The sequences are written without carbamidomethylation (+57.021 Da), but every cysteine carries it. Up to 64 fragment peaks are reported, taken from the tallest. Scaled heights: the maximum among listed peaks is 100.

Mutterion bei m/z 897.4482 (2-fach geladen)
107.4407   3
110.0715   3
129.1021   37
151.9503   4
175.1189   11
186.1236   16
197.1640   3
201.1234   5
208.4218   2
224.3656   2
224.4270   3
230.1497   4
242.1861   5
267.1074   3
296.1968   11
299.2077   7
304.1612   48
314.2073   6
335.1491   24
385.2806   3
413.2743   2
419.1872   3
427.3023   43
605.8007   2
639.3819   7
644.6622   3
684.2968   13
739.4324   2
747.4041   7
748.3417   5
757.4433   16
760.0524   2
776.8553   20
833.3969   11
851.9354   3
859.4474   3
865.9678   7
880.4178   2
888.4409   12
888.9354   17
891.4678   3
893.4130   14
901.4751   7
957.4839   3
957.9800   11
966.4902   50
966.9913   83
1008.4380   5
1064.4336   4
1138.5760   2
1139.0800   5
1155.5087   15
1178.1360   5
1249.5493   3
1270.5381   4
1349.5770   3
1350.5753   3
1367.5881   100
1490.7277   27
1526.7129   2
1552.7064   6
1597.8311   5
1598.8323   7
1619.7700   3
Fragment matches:
175.1189  y1
304.1612  y2
419.1872  y3
893.4130  y7
1008.4380  y8
1155.5087  y9
1270.5381  y10
1367.5881  y11
684.2968  y11^2+
748.3417  y12^2+
1552.7064  y13
776.8553  y13^2+
833.3969  y14^2+
242.1861  b2
299.2077  b3
427.3023  b4
639.3819  b6
901.4751  b8
1490.7277  b13
1619.7700  b14
1349.5770  y11-18
888.4409  p-18^2+
888.9354  p-17^2+
186.1236  int. GK
1350.5753  y11-18 13C
Matches:
1) KLGKPDFDCSKVDER (99%)
Formula: C76H124N22O26S | Calculated monoisotopic mass: 1792.8778 Da | Mass error: +2.3 ppm | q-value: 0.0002 | Protein: FAD-linked sulfhydryl oxidase ALR (GFER, P55789) | Taxon: Homo sapiens | Measured neutral mass: 1792.882 Da | Order taken from the database: C9-V12

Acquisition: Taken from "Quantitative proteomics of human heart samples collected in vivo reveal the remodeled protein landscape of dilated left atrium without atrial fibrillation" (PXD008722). Species of origin: Homo sapiens. Sample conditions: material: right atrium biopsy; clinical group: mitral valve regurgitation; fraction: 11. Protein cleavage by trypsin. Run on Q Exactive, fragmented with HCD.